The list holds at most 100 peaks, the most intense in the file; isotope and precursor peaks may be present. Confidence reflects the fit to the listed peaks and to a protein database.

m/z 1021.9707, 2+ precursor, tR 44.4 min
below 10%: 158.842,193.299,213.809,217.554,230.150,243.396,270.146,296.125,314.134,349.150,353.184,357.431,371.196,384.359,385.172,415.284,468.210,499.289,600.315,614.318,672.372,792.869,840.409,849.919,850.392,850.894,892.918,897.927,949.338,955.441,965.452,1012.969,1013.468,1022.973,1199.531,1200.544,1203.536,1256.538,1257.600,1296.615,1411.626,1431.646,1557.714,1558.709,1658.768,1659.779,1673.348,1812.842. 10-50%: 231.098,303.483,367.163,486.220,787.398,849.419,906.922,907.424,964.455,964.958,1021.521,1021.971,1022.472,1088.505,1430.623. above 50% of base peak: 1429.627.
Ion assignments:
| m/z | ion |
|---|---|
| 230.150 | TK internal |
| 231.098 | y2 |
| 270.146 | PTA internal |
| 296.125 | b3-H2O |
| 314.134 | b3 |
| 367.163 | b4-H2O |
| 371.196 | PTAT internal |
| 385.172 | b4 |
| 468.210 | b5-H2O |
| 486.220 | b5 |
| 499.289 | PTATK internal |
| 614.318 | b6 |
| 672.372 | y6 |
| 787.398 | y7 |
| 840.409 | b8 |
| 850.392 | b15++ |
| 850.894 | b15++ M+1 |
| 897.927 | b16-H2O++ |
| 906.922 | b16++ |
| 907.424 | b16++ M+1 |
| 955.441 | b9 |
| 964.455 | y17++ |
| 964.958 | y17++ M+1 |
| 965.452 | y17++ M+2 |
| 1012.969 | precursor-H2O++ |
| 1013.468 | precursor-H2O++ M+1 |
| 1021.971 | precursor++ |
| 1022.472 | precursor++ M+1 |
| 1022.973 | precursor++ M+2 |
| 1088.505 | y9 |
| 1203.536 | y10 |
| 1256.538 | b11 |
| 1411.626 | y12-H2O |
| 1429.627 | y12 |
| 1430.623 | y12 M+1 |
| 1557.714 | y13 |
| 1558.709 | y13 M+1 |
| 1658.768 | y14 |
| 1659.779 | y14 M+1 |
| 1812.842 | b16 |
Best candidate: DPTATKPEDWDDRATIPD
Estimated probability: 99%
Calculated mass: 2041.9229 Da
Matched intensity: 81%
Backbone bonds with an ion: 11 of 17
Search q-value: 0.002
Taxon: Drosophila melanogaster
Specificity: one end was not made by the enzyme
Order not shown by the fragments: P2-T3, P7-E8, W10-D11, R13-T15, P17-D18

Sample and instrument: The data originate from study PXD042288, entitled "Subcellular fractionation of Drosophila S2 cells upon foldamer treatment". The specimen is from Drosophila melanogaster. Sample details: material: cultured cells; medium: Schneider's Drosophila medium; time: 48 h. Enzyme: trypsin. Fragmentation was carried out by HCD, with Q Exactive HF as the instrument.